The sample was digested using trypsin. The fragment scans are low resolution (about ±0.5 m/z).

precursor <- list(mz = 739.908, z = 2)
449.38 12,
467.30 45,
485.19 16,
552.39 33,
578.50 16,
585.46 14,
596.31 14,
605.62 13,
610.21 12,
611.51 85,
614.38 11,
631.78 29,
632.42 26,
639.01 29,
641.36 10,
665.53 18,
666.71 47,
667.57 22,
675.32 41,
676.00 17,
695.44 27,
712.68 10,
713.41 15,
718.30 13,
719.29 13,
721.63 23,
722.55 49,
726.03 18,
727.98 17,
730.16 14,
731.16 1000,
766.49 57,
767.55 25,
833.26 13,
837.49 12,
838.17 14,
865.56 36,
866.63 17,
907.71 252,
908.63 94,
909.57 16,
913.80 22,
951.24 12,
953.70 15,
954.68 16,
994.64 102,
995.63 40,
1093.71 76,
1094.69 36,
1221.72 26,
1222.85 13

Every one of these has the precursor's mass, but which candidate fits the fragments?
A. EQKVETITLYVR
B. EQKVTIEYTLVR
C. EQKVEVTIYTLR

C
Matching the b and y ions to the spectrum gives 8 for A, 6 for B and 13 for C.

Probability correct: 0.99
Assigned peaks: precursor-H2O^2 731.16, y8 994.64, y10^2 611.51, y9 1093.71, y6 766.49, b4-H2O 467.30, y8 M+1 995.63, y9 M+1 1094.69, y7 865.56, y4 552.39, b6-H2O 695.44, y10 1221.72, y6 M+1 767.55, y7 M+1 866.63, y10 M+1 1222.85